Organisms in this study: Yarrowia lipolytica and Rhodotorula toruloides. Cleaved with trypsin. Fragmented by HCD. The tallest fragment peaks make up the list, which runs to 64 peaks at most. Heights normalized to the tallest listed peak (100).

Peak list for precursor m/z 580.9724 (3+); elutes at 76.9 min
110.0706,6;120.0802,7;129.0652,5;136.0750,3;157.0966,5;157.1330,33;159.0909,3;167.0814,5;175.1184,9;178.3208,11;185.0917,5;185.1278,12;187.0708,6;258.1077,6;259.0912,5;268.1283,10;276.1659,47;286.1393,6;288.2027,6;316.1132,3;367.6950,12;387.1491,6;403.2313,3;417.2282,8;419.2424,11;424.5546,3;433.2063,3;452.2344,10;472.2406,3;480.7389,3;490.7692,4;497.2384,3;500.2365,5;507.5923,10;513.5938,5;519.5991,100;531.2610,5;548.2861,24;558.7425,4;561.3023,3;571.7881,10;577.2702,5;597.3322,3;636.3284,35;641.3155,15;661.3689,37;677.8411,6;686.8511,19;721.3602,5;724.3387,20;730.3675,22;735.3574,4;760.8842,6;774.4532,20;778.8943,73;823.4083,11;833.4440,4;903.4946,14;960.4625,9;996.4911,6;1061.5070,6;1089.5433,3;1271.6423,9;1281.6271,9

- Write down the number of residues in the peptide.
  15 residues in total.

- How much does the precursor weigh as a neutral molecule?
  It is 1739.895 Da, since (m/z − 1.00728) × 3 gives that value.

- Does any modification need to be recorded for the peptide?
  The answer is no.

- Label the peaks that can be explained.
  - 175.1184: y1
- 276.1659: y2
- 577.2702: y4
- 724.3387: y5
- 823.4083: y6
- 960.4625: y7
- 480.7389: y7 2+
- 1061.5070: y8
- 531.2610: y8 2+
- 1271.6423: y10
- 636.3284: y10 2+
- 686.8511: y11 2+
- 730.3675: y12 2+
- 778.8943: y13 2+
- 519.5991: y13 3+
- 185.1278: b2
- 677.8411: y11-H2O 2+
- 721.3602: y12-H2O 2+
- 157.1330: a2
- 157.0966: internal PS-CO
- 167.0814: internal PS-H2O
- 185.0917: internal PS
- 268.1283: internal PST-H2O
- 286.1393: internal PST
- 110.0706: imm H
- 120.0802: imm F
- 159.0909: imm W

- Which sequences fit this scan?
  ALPSTPLTHVFWDTR, probability 99%